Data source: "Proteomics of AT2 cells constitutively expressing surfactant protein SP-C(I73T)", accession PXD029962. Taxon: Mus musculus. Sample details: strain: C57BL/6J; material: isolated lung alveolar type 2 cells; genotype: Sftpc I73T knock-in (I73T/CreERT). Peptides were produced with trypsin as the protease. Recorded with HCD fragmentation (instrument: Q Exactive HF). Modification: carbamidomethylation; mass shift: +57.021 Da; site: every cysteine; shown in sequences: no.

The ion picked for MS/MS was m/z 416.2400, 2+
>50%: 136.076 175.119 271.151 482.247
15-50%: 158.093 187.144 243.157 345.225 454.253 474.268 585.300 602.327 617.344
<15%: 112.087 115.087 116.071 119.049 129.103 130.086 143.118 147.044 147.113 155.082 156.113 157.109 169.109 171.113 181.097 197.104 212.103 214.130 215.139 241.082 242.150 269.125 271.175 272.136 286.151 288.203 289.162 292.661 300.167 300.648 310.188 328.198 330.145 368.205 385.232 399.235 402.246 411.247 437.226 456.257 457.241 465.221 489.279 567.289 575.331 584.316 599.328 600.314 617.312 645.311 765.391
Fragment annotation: y1 +R at 175.12; y2 +N at 289.16; y3 +L at 402.25; y4 +S at 489.28; b2 +TL at 215.14; y1-H2O at 157.11; y1-NH3 at 158.09; y2-H2O at 271.15; y2-NH3 at 272.14; y5-H2O at 599.33; y5-NH3 at 600.31; y5-H2O++ at 300.17; a2 at 187.14; Imm-R-NH3 at 112.09
Proposed sequence: TLQSLNR
Estimated probability: 99%
Modifications: none | Molecular formula: C34H62N12O12 | Calculated monoisotopic mass: 830.4610 Da | Error: +5.3 ppm | Bond coverage: 5 of 6 | From protein: Nesprin-2 (Syne2, Q6ZWQ0) | Species: Mus musculus | Order not shown by the fragments: T1-L2